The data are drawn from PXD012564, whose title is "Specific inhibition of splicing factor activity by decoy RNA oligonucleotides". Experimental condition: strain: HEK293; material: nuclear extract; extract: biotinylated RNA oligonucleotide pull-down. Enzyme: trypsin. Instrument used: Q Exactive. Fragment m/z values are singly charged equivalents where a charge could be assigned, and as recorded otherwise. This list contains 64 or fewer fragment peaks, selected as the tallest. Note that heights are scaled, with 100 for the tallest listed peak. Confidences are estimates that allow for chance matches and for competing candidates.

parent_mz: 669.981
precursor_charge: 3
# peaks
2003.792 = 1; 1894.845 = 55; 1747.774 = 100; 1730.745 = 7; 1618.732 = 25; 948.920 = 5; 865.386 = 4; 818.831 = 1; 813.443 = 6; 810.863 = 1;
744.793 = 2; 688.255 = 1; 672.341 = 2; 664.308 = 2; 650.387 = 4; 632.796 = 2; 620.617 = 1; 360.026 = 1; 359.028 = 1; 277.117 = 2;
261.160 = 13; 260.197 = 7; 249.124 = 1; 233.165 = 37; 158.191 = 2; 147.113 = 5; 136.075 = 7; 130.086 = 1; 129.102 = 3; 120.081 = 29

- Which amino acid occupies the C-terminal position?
  K, that is, lysine.

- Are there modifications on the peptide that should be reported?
  Yes: carbamidomethylation on C4.

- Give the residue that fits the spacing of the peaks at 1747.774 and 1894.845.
  The spacing of 147.071 matches phenylalanine (F), whose residue mass is 147.068.

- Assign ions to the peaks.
  y1 +K (147.11), y2 +L (260.20), y5 +YNL (650.39), y6 +Y (813.44), y10++ (672.34), y12 +C[Carbamidomethyl]D (1618.73), y13 +E (1747.77), y14 +F (1894.85), b2 +LF (261.16), y1-H2O (129.10), y1-NH3 (130.09), y13-H2O++ (865.39), a2 (233.17), precursor-NH3+++ (664.31), int(FE-CO) (249.12), int(FE) (277.12), imm F (120.08), imm Y (136.08)

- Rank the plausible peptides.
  {"LFEC[Carbamidomethyl]DRDQMYYNLLK": "firm"}